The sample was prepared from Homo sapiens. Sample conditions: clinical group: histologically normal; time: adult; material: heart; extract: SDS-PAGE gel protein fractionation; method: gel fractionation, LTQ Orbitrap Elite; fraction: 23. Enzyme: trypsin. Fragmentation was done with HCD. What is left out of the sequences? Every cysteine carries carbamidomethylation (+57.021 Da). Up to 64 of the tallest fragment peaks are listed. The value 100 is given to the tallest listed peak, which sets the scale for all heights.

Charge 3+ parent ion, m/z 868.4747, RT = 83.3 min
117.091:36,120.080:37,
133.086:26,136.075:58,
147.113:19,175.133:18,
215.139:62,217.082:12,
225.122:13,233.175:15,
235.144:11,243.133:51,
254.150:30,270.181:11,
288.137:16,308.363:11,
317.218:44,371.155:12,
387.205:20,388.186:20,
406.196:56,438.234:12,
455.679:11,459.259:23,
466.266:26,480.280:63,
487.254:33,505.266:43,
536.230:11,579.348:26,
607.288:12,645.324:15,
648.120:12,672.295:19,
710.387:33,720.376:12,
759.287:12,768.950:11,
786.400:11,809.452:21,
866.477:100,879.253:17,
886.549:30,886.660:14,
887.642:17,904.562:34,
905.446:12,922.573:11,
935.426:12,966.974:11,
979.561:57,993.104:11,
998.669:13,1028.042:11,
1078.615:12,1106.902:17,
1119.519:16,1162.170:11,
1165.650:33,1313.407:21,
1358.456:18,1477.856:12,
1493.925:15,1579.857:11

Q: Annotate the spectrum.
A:
| m/z | ion |
|---|---|
| 147.113 | y1 +K |
| 317.218 | y3 +GI |
| 480.280 | y4 +Y |
| 579.348 | y5 +V |
| 710.387 | y6 +M |
| 809.452 | y7 +V |
| 866.477 | y8 +G |
| 979.561 | y9 +L |
| 1078.615 | y10 +V |
| 1165.650 | y11 +S |
| 243.133 | b2 +EI |
| 406.196 | b3 +Y |
| 505.266 | b4 +V |
| 905.446 | b8 |
| 225.122 | b2-H2O |
| 388.186 | b3-H2O |
| 487.254 | b4-H2O |
| 215.139 | a2 |
| 270.181 | int. VLG |
| 288.137 | int. GVM |
| 387.205 | int. GVMV |
| 120.080 | F immonium |
| 136.075 | Y immonium |

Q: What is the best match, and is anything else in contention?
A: EIYVISAETFTALSVLGVMVYGIK, 99%

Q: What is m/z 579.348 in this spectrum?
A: mz=579.348; ion=y5; description=the last 5 residues (VYGIK), charge 1+

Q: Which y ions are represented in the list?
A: y1, y3, y4, y5, y6, y7, y8, y9, y10 and y11.

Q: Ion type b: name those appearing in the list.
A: b2, b3, b4 and b8.

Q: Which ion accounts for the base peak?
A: That peak, m/z 866.477, is y8: the last 8 residues (GVMVYGIK), charge 1+.